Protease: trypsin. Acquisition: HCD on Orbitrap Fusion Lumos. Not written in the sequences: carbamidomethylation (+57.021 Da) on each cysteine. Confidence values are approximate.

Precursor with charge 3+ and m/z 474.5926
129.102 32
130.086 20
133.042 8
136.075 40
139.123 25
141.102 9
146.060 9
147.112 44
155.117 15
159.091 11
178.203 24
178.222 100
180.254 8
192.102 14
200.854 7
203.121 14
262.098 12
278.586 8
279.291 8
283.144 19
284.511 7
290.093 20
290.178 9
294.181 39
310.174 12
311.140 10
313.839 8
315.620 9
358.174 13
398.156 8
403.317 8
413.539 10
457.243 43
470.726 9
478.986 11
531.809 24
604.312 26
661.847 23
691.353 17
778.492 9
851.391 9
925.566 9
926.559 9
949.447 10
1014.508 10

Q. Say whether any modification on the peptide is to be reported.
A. Yes. Present: a diglycine remnant of ubiquitin on K7.

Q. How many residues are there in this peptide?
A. 10 residues long.

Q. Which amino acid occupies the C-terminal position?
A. K, lysine.

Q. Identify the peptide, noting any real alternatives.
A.
* VMEHFIK(+114.04)LYK | 0.99

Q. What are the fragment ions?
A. 129.102 y1-H2O, 130.086 y1-NH3, 136.075 Imm-Y, 147.112 y1, 203.121 a2, 310.174 y2, 531.809 y7++, 661.847 y9++, 778.492 y5, 925.566 y6

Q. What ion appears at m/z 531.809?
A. m/z 531.809 is labelled y7++, which refers to the last 7 residues (HFIKLYK), charge 2+.

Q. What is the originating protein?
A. Endoplasmic reticulum chaperone BiP (HSPA5, P11021), residues 262 to 271.

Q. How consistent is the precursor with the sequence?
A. Calc. m/z 474.5918, error +1.6 ppm.